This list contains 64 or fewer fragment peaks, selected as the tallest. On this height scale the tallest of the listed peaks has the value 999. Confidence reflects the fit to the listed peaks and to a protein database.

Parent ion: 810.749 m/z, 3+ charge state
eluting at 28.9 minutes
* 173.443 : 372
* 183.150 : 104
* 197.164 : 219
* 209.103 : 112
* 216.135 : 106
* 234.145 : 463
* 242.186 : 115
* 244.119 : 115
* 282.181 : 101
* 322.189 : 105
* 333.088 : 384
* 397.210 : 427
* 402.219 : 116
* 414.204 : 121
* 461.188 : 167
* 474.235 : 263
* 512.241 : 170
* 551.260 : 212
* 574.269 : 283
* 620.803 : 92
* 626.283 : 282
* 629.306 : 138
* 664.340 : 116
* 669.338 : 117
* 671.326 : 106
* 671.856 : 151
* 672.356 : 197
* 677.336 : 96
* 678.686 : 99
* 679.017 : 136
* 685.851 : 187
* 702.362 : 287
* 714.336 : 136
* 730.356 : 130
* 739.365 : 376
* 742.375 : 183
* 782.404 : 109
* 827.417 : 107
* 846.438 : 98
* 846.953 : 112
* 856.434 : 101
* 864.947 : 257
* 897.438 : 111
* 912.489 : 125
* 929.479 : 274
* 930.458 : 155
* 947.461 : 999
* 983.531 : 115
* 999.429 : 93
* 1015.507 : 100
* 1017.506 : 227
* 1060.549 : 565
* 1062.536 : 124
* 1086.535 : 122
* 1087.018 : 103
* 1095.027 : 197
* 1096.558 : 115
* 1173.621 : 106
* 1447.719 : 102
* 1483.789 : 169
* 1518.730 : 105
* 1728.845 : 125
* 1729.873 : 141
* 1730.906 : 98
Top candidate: KIC[Carbamidomethyl]GDKPLAC[Carbamidomethyl]NILHALNDYSK
ID confidence: low
Other possibilities: KIC[Carbamidomethyl]GDKPLAC[Carbamidomethyl]NILHAINDYSK, low
These differ only by I and L, which have the same mass.
Precursor neutral mass: 2429.225 Da
Fragment matches (first sequence): {"y2": 234.145, "y3": 397.210, "y4": 512.241, "y5": 626.283, "y6": 739.365, "y8": 947.461, "y8(2+)": 474.235, "y9": 1060.549, "y10": 1173.621, "y12": 1447.719, "y13": 1518.730, "y15": 1728.845, "y15(2+)": 864.947, "y19(2+)": 1095.027, "y19(3+)": 730.356, "b2": 242.186, "b3": 402.219, "b5": 574.269, "b6": 702.362, "b8": 912.489, "b9": 983.531, "b11(2+)": 629.306, "b12(2+)": 685.851, "b13": 1483.789, "b15(2+)": 846.438, "b18(2+)": 1017.506, "y2-H2O": 216.135, "y15-NH3(2+)": 856.434, "y19-NH3(2+)": 1086.535, "b11-NH3(2+)": 620.803, "b12-NH3(2+)": 677.336, "internal-HA": 209.103, "internal-PLA": 282.181, "internal-LHA": 322.189, "internal-C[Carbamidomethyl]GD": 333.088, "internal-PLAC[Carbamidomethyl]NI": 669.338}

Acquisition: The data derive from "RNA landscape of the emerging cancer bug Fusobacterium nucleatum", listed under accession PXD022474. The sample under study is from Fusobacterium nucleatum subsp. nucleatum ATCC 23726. The proteins underwent trypsin digestion. Run on Orbitrap Fusion, fragmented with HCD.